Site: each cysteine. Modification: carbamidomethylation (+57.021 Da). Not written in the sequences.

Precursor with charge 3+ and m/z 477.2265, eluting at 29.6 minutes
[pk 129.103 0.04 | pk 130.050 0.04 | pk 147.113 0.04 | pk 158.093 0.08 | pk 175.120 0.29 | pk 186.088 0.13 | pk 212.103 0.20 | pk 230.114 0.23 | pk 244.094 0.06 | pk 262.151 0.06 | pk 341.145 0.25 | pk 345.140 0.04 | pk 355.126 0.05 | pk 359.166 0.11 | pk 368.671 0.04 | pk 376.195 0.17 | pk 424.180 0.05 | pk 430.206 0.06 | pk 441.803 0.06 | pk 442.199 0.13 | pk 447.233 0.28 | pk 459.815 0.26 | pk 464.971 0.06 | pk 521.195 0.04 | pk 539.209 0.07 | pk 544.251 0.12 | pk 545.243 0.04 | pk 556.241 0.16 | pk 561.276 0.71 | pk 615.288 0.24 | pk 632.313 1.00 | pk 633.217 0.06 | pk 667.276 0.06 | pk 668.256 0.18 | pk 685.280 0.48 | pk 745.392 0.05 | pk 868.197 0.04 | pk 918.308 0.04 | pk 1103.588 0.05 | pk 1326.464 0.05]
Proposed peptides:
- PNETNEIANANSR: confident, 99%
Mods: none
Chemical formula: C56H92N20O24
Bonds covered: 10 of 12
Source protein: Large ribosomal subunit protein eL19 (RPL19, P84098)
Organism: Homo sapiens
Precursor neutral mass: 1428.658 Da
Stretches of unproven order: P1-N2, T4-N5
Assignments:
  158.093 y1-NH3
  175.120 y1
  186.088 int. AN
  212.103 b2
  244.094 int. NE
  262.151 y2
  341.145 b3
  345.140 int. NET
  359.166 y3-NH3
  376.195 y3
  424.180 b4-H2O
  430.206 y4-NH3
  447.233 y4
  539.209 b5-NH3
  544.251 y5-NH3
  556.241 b5
  561.276 y5
  615.288 y6-NH3
  632.313 y6
  667.276 b6-H2O
  668.256 b6-NH3
  685.280 b6
  745.392 y7

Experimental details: The origin of the sample is Homo sapiens. The peptide ions were fragmented by HCD.